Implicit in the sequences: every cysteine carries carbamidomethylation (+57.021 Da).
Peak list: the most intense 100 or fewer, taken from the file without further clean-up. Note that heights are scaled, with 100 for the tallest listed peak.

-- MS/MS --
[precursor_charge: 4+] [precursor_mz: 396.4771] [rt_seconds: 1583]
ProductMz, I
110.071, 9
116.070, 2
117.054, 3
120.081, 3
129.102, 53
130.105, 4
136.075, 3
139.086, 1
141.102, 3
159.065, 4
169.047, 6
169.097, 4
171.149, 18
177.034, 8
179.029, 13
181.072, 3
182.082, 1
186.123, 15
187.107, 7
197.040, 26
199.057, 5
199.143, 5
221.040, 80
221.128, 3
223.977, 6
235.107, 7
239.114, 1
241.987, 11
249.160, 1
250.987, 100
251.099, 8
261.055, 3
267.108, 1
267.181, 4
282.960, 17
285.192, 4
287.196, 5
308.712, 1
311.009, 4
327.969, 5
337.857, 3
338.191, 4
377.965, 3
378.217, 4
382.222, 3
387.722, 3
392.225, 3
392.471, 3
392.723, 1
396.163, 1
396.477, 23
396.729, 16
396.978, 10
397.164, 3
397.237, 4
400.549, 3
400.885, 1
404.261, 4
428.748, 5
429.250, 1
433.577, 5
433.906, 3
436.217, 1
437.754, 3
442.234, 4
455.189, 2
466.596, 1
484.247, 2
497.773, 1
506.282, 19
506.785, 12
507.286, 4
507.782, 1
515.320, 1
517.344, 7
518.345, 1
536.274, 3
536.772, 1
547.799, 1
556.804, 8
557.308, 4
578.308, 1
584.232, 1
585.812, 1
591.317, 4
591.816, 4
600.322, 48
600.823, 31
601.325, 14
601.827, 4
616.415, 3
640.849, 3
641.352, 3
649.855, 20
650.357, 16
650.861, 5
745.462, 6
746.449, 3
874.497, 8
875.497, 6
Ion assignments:
* 404.26 = y3
* 517.34 = y4
* 616.42 = y5
* 308.71 = y5^2
* 745.46 = y6
* 249.16 = y6^3
* 874.50 = y7
* 437.75 = y7^2
* 506.28 = y8^2
* 337.86 = y8^3
* 556.80 = y9^2
* 600.32 = y10^2
* 400.55 = y10^3
* 649.86 = y11^2
* 433.58 = y11^3
* 466.60 = y12^3
* 382.22 = y13^4
* 186.12 = b2
* 285.19 = b3
* 484.25 = b9^2
* 129.10 = y1-H2O
* 116.07 = y2-NH3^2
* 428.75 = y7-H2O^2
* 497.77 = y8-NH3^2
* 547.80 = y9-H2O^2
* 591.32 = y10-H2O^2
* 640.85 = y11-H2O^2
* 169.10 = b2-NH3
* 267.18 = b3-H2O
* 392.23 = p-NH3^4
* 396.48 = p^4
* 455.19 = internal STHE
* 110.07 = imm(H)
* 130.11 = y1-H2O 13C
* 338.19 = y8^3 13C
* 396.73 = p^4 13C
* 396.98 = p^4 13C2
* 400.89 = y10^3 13C
* 429.25 = y7-H2O^2 13C
* 506.79 = y8^2 13C
* 507.29 = y8^2 13C2
* 518.35 = y4 13C
* 557.31 = y9^2 13C
* 591.82 = y10-H2O^2 13C
* 600.82 = y10^2 13C
* 601.33 = y10^2 13C2
* 601.83 = y10^2 13C3
* 641.35 = y11-H2O^2 13C
* 650.36 = y11^2 13C
* 650.86 = y11^2 13C2
* 875.50 = y7 13C
Candidates, best first: {"GKVVSTHEQ[+0.9840]VLRTK": 0.99}
Modified residues: deamidation on Q9
Elemental formula: C68H119N21O22
Calculated monoisotopic mass: 1581.8839 Da
Precursor error: -2.9 ppm
Intensity explained: 51%
Backbone bonds with an ion: 11 of 13
Measured neutral mass: 1581.879 Da
Order not shown by the fragments: R12-K14

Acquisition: Sample from Homo sapiens. Fragmentation by HCD.